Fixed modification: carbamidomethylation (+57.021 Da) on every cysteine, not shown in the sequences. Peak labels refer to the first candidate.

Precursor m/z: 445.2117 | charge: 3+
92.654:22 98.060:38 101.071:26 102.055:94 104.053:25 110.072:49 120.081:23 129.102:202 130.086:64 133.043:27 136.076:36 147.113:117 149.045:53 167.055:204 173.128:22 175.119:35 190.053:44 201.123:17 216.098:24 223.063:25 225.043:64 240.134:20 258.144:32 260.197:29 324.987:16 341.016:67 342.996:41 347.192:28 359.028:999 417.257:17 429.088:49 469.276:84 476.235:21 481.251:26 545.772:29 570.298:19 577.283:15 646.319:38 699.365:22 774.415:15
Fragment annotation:
mz,ion
147.113,y1
347.192,y3
476.235,y4
577.283,y5
481.251,y8++
545.772,y9++
129.102,y1-H2O
130.086,y1-NH3
258.144,y2-H2O
216.098,a2
102.055,immonium E
What it could be: {"NEEDRLTEAEK": "90%"}
Calculated monoisotopic mass: 1332.6157 Da
Bond coverage: 6 of 10
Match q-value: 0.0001
Species: Sparus aurata
Measured neutral mass: 1332.613 Da
Order taken from the database: N1-E2, D4-L6, A9-E10

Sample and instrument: The sample analysed here came from Sparus aurata. Recorded for this sample: material: skin mucus; treatment: hypoxia. The protein sample was treated with trypsin for digestion. For these measurements the instrument was Q Exactive.